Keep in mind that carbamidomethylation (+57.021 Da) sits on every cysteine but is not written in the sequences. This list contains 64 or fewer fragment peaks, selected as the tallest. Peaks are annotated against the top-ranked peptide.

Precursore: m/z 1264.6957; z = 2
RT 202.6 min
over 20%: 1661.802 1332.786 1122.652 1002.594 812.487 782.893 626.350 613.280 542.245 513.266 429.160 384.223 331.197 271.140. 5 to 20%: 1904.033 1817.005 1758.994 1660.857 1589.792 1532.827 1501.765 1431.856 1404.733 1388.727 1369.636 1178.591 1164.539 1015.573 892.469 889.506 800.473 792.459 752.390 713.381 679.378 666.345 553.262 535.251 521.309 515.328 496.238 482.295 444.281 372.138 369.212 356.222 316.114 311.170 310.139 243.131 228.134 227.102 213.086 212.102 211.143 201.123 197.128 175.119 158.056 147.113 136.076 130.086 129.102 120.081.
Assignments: 147.113 is y1 +K, 331.197 is y3 +PS, 444.281 is y4 +L, 812.487 is y8, 1122.652 is y11 +PNV, 1332.786 is y13 +PL, 1431.856 is y14 +V, 1758.994 is y17 +PET, 158.056 is b1 +(+43.01)-N, 271.140 is b2 +L, 384.223 is b3 +L, 513.266 is b4 +E, 626.350 is b5 +I, 713.381 is b6 +S, 129.102 is y1-H2O, 130.086 is y1-NH3, 496.238 is b4-NH3, 752.390 is b7-H2O, 197.128 is internal-VP, 201.123 is internal-IS, 211.143 is internal-PL, 212.102 is internal-PN, 227.102 is internal-PE, 243.131 is internal-LE, 311.170 is internal-PNV, 369.212 is internal-PSIA, 482.295 is internal-PSIAL, 521.309 is internal-PLPNV
First choice: (+43.01)-NLLEISGPETVPLPNVPSIALPSK - 99%
Share of listed intensity explained: 61%
Bonds covered: 14 of 23
Taxon: Homo sapiens
Measured neutral mass: 2527.377 Da
Stretches of unproven order: P8-T10, P12-L13, P14-V16, P17-A20, P22-S23

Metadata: This sample is of Homo sapiens origin. For digestion, trypsin was used. Peptide fragmentation: HCD.